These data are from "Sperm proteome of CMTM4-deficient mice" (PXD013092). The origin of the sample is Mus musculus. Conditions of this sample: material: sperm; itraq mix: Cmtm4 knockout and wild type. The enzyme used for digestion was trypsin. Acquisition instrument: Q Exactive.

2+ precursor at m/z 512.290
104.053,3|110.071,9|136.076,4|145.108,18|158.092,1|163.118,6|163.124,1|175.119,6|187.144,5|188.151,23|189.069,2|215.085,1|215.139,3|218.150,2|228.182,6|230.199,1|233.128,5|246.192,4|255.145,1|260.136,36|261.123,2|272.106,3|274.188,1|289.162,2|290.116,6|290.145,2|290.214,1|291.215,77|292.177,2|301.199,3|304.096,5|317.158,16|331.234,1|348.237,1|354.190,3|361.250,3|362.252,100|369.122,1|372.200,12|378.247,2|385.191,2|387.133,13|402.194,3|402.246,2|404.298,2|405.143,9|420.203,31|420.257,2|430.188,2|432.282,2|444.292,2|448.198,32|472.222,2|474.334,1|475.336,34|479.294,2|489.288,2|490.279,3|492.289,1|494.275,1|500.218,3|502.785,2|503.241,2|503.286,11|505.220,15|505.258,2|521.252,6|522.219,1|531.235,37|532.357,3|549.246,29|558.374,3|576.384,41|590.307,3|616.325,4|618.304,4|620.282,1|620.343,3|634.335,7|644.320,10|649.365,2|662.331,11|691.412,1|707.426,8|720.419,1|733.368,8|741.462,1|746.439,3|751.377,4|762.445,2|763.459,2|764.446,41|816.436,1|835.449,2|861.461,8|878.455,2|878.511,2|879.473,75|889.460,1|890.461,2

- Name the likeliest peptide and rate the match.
  (+144.10)-DGMTIAK(+144.10) 0.99

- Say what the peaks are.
  M immonium: 104.05
cleaved tag: 145.11
int(TI-CO): 187.14
int(GM): 189.07
int(TI): 215.14
b1: 260.14
int(GMT-H2O): 272.11
y1-NH3: 274.19
a2: 289.16
int(GMT): 290.12
y1: 291.22
b2: 317.16
y2: 362.25
a3: 420.20
b3-H2O: 430.19
b3: 448.20
y3: 475.34
precursor-H2O++: 503.29
a4: 521.25
b4-H2O: 531.24
b4: 549.25
y4-H2O: 558.37
y4: 576.38
a5: 634.34
b5-H2O: 644.32
b5: 662.33
y5: 707.43
b6: 733.37
y6-H2O: 746.44
y6: 764.45

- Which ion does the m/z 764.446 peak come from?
  m/z 764.446 represents y6, namely the last 6 residues (GMTIAK), charge 1+.